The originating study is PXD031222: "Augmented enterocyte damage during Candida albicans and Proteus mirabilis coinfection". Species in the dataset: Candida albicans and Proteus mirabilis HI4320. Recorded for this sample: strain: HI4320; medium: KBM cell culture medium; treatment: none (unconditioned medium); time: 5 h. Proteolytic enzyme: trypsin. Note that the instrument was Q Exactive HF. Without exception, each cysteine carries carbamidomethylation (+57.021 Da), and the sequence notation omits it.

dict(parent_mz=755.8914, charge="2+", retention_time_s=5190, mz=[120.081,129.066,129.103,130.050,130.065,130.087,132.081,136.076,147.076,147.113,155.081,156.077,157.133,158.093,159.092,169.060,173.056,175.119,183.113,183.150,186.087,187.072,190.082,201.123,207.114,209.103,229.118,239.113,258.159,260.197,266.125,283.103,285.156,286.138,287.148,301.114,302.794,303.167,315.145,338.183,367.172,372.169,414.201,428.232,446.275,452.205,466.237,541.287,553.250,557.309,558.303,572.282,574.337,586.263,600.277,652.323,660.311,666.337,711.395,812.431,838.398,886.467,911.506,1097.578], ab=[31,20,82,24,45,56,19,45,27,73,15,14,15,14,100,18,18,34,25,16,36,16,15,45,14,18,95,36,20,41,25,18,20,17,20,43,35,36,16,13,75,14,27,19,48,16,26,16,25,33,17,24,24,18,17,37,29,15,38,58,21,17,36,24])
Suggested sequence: IN[Deamidated]GQWVTHQWLK
ID confidence: 98%
Theoretical neutral mass: 1509.7728 Da
Matched intensity: 54%
Backbone bonds with an ion: 10 of 11
Protein: 2,3,4,5-tetrahydropyridine-2,6-dicarboxylate N-succinyltransferase (dapD, B4F2D6)
Position in protein: 49-60
Precursor neutral mass: 1509.768 Da
Order not fixed by the main ion series: I1-N2
Fragment ions:
ion	m/z
y1-H2O	129.103
y1-NH3	130.087
y1	147.113
imm. W	159.092
a2	201.123
b2	229.118
y2	260.197
b3	286.138
internal N[Deamidated]GQ	301.114
internal VTH	338.183
internal THQ	367.172
internal GQW	372.169
b4	414.201
y3	446.275
internal HQW	452.205
internal VTHQ	466.237
internal THQW	553.250
y4-NH3	557.309
a5	572.282
y4	574.337
b5	600.277
y5	711.395
y6	812.431
y7	911.506
y8	1097.578